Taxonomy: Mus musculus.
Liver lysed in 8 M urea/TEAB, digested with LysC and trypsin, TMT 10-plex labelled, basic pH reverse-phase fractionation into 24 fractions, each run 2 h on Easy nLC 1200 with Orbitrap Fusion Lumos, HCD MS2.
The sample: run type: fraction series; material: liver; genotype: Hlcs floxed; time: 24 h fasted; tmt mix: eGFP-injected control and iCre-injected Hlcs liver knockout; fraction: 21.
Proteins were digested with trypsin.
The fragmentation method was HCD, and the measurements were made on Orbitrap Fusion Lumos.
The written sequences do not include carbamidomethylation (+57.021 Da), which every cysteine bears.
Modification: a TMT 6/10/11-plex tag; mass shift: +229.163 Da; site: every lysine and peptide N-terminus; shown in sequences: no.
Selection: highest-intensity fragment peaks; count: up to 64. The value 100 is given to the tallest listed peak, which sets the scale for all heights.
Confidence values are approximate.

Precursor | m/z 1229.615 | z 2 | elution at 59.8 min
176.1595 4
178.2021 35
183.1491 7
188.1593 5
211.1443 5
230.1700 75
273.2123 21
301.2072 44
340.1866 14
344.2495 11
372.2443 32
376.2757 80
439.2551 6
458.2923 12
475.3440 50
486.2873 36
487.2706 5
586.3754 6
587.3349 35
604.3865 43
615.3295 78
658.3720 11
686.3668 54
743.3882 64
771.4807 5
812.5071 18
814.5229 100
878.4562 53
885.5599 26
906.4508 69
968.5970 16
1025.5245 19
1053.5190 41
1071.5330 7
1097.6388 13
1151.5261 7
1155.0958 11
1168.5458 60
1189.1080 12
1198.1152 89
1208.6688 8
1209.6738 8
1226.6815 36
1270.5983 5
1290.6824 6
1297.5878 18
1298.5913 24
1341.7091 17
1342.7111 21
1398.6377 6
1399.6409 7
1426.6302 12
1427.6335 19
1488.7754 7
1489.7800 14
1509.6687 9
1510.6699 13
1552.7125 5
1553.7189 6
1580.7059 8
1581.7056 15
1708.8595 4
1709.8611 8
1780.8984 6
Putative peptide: AANEAGYFN[Deamidated]EEM[Oxidation]APIEVK [99%]
Modified residues: deamidation on N9 and oxidation on M12; Share of listed intensity explained: 85%; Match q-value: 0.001; Organism: Mus musculus
Peak identities:
183.1491 PI-CO internal
211.1443 PI internal
230.1700 intact tag
273.2123 a1
301.2072 b1
340.1866 PIE internal
344.2495 a2
372.2443 b2
376.2757 y1
439.2551 PIEV internal
458.2923 a3
475.3440 y2
486.2873 b3
586.3754 y3-H2O
587.3349 a4
604.3865 y3
615.3295 b4
658.3720 a5
686.3668 b5
743.3882 b6
814.5229 y5
878.4562 a7
885.5599 y6
906.4508 b7
968.5970 y7-CH4SO
1025.5245 a8
1053.5190 b8
1097.6388 y8-CH4SO
1151.5261 b9-NH3
1168.5458 b9
1226.6815 y9-CH4SO
1290.6824 y9
1297.5878 b10
1298.5913 b10 13C
1341.7091 y10-CH4SO
1342.7111 y10-CH4SO 13C
1398.6377 a11
1399.6409 a11 13C
1426.6302 b11
1427.6335 b11 13C
1488.7754 y11-CH4SO
1509.6687 b12-CH4SO
1510.6699 b12-CH4SO 13C
1580.7059 b13-CH4SO
1581.7056 b13-CH4SO 13C
1708.8595 y13-CH4SO
1709.8611 y13-CH4SO 13C